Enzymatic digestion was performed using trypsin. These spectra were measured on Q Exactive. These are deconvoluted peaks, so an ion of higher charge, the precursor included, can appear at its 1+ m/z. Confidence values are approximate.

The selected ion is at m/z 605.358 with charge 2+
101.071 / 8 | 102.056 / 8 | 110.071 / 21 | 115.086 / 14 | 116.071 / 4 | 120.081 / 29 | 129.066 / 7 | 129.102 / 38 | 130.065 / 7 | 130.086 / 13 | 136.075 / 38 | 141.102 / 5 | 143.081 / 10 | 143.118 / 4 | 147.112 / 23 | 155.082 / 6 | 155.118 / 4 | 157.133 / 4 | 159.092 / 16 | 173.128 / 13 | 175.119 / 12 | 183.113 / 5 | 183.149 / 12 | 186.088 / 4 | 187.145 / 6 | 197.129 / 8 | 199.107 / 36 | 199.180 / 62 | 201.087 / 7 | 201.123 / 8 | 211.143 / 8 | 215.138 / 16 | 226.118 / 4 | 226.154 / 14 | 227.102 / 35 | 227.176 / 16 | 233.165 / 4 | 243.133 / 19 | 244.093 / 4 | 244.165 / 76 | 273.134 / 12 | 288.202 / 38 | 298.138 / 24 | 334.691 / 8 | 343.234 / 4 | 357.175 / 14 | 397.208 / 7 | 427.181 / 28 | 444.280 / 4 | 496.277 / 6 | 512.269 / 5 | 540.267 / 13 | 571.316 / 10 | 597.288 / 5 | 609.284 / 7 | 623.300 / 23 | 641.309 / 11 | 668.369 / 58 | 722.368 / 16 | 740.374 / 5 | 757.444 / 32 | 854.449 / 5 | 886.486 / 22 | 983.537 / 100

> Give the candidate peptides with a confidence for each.
ILPEAELTVPK
Conf.: near certain

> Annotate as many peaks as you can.
102.056,imm(E)
129.102,y1-H2O
130.086,y1-NH3
147.112,y1
199.180,a2
226.154,y2-H2O
227.176,b2
244.165,y2
298.138,int. PEA
343.234,y3
427.181,int. PEAE
444.280,y4
540.267,int. PEAEL
641.309,int. PEAELT
757.444,y7
886.486,y8
983.537,y9

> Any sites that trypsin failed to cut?
Missed cleavages: none.

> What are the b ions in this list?
b2.